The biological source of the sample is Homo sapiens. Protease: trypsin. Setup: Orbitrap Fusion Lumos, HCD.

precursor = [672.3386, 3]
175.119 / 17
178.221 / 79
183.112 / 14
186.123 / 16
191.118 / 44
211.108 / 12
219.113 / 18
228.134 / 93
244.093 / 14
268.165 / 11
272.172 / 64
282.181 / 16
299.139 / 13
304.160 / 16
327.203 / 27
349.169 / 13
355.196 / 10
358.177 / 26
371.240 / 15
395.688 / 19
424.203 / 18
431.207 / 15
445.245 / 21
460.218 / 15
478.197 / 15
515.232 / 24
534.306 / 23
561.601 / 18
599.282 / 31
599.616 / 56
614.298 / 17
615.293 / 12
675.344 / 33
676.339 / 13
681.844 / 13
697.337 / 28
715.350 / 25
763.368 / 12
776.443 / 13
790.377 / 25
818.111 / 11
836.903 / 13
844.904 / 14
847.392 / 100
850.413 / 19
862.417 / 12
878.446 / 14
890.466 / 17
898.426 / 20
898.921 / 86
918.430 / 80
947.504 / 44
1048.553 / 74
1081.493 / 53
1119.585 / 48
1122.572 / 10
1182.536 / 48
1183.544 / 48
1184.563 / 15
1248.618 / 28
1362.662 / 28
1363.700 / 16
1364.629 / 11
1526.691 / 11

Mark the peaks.
175.119 (y1 +R), 272.172 (y2 +P), 371.240 (y3 +V), 186.123 (y3(2+)), 534.306 (y4 +Y), 776.443 (y5 +K[GG]), 947.504 (y7 +GN), 1048.553 (y8 +T), 1119.585 (y9 +A), 1248.618 (y10 +E), 1362.662 (y11 +N), 681.844 (y11(2+)), 763.368 (y12(2+) +Y), 844.904 (y13(2+) +Y), 228.134 (b2 +IN), 327.203 (b3 +V), 211.108 (b2-NH3), 478.197 (int. YNEA)

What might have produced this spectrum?
1. INVYYNEATGNK[GG]YVPR (99%)